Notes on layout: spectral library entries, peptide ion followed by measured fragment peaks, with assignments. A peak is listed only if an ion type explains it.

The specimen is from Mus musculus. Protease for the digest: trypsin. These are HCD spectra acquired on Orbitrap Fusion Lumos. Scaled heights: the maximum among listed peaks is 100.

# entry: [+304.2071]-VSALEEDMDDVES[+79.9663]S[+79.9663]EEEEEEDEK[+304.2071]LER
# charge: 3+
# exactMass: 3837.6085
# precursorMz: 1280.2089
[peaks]
175.119 (int. 43) <y1>
304.161 (int. 17) <y2>
305.214 (int. 45) <intact tag>
376.287 (int. 50) <a1>
404.282 (int. 100) <b1>
417.245 (int. 23) <y3>
425.277 (int. 15) <y4^2>
489.798 (int. 37) <y5^2>
491.314 (int. 51) <b2>
534.357 (int. 18) <a3>
544.340 (int. 17) <b3-H2O>
547.312 (int. 13) <y6^2>
562.351 (int. 84) <b3>
675.435 (int. 84) <b4>
804.477 (int. 70) <b5>
849.545 (int. 19) <y4>
869.917 (int. 14) <y11^2>
925.430 (int. 12) <y12-H2O^2>
933.520 (int. 28) <b6>
978.588 (int. 40) <y5>
1048.545 (int. 67) <b7>
1093.615 (int. 13) <y6>
1222.652 (int. 12) <y7>
1294.613 (int. 18) <b9>
1351.698 (int. 14) <y8>
1409.638 (int. 37) <b10>
END
Match confidence: 0.99